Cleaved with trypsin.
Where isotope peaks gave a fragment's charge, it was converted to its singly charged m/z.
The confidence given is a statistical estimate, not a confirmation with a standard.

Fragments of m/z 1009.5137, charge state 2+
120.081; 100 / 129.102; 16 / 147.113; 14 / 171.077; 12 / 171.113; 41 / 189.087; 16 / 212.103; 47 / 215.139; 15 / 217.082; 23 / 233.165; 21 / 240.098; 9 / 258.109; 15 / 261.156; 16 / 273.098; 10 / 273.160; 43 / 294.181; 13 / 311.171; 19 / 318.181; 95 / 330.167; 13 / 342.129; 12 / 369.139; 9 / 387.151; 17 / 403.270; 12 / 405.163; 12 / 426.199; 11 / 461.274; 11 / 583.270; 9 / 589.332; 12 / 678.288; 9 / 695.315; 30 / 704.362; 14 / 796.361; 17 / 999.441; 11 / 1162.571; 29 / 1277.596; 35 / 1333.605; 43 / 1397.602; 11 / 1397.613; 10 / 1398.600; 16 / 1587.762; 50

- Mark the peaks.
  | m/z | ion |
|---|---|
| 147.113 | y1 |
| 261.156 | y2 |
| 461.274 | y4 |
| 589.332 | y5 |
| 704.362 | y6 |
| 1162.571 | y11 |
| 1277.596 | y12 |
| 1587.762 | y15 |
| 171.113 | b2 |
| 318.181 | b3 |
| 129.102 | y1-H2O |
| 171.077 | internal TS-H2O |
| 189.087 | internal TS |
| 212.103 | internal PN |
| 311.171 | internal PNV |
| 426.199 | internal PNVD |
| 120.081 | imm(F) |

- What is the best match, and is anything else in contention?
  VAFIPNVDGTSNVDQSLNK
Est. probability: 99%

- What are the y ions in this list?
  y1, y2, y4, y5, y6, y11, y12 and y15.